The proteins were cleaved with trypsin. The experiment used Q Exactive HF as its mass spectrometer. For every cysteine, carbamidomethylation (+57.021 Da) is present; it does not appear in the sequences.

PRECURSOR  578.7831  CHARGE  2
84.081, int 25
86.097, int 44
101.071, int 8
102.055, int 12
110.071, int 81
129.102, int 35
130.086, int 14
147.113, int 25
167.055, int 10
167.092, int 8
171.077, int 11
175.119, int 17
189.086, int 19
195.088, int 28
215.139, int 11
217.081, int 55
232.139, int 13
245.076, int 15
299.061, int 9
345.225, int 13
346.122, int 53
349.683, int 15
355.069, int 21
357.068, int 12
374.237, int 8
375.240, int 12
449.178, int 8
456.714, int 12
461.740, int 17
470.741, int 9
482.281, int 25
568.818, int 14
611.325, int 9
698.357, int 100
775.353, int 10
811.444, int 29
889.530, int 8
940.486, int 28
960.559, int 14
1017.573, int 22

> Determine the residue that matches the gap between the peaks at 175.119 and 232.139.
The gap equals 57.020 and corresponds to glycine (G), which has a residue mass of 57.021.

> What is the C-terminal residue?
It is arginine (R).

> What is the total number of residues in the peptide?
Length: 10 residues.

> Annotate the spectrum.
86.097 [Imm-L/I] | 102.055 [Imm-E] | 110.071 [Imm-H] | 175.119 [y1] | 189.086 [a2] | 217.081 [b2] | 232.139 [y2] | 245.076 [DE internal] | 345.225 [y3] | 346.122 [b3] | 349.683 [y6^2] | 461.740 [y8-H2O^2] | 470.741 [y8^2] | 482.281 [y4] | 611.325 [y5] | 698.357 [y6] | 811.444 [y7] | 940.486 [y8]

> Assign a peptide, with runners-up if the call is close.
{"TDEISEHLGR": "confident, 99%"}

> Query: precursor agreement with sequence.
Calculated m/z: 578.7833; error: -0.3 ppm.